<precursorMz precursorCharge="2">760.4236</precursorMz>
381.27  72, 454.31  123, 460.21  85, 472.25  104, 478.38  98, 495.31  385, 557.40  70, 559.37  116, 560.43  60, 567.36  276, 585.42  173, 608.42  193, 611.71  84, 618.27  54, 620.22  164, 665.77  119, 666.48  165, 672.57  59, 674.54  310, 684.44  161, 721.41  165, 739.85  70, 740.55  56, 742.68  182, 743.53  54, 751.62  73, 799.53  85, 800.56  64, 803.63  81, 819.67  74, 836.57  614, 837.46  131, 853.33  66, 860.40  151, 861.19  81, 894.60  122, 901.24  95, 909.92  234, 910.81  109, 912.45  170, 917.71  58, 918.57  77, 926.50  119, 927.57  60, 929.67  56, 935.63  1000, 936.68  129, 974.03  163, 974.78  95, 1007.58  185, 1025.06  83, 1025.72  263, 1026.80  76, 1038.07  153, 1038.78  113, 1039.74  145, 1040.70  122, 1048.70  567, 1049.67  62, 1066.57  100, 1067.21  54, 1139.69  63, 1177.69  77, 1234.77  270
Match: ATLGEIVDLLNSFK
Assignment confidence: almost certain
Mods: none | Elemental formula: C69H114N16O22 | Matched intensity: 65% | Bond coverage: 10 of 13 | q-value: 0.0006 | Neutral mass: 1518.833 Da | Order not shown by the fragments: A1-T2, S12-K14
Annotation: 381.27 -> y3; 495.31 -> y4; 608.42 -> y5; 721.41 -> y6; 836.57 -> y7; 935.63 -> y8; 1048.70 -> y9; 1177.69 -> y10; 1234.77 -> y11; 674.54 -> y12²⁺; 472.25 -> b5; 585.42 -> b6; 684.44 -> b7; 799.53 -> b8; 912.45 -> b9; 1025.72 -> b10; 1139.69 -> b11; 917.71 -> y8-H2O; 918.57 -> y8-NH3; 454.31 -> b5-H2O; 567.36 -> b6-H2O; 666.48 -> b7-H2O; 894.60 -> b9-H2O; 1007.58 -> b10-H2O; 557.40 -> a6; 751.62 -> parent-H2O²⁺; 837.46 -> y7 13C; 936.68 -> y8 13C; 1026.80 -> b10 13C; 1049.67 -> y9 13C

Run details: Sample details: medium: YCFA medium. Proteins were cut into peptides with trypsin. Acquired with CID fragmentation. Fragment m/z values are accurate only to about 0.5.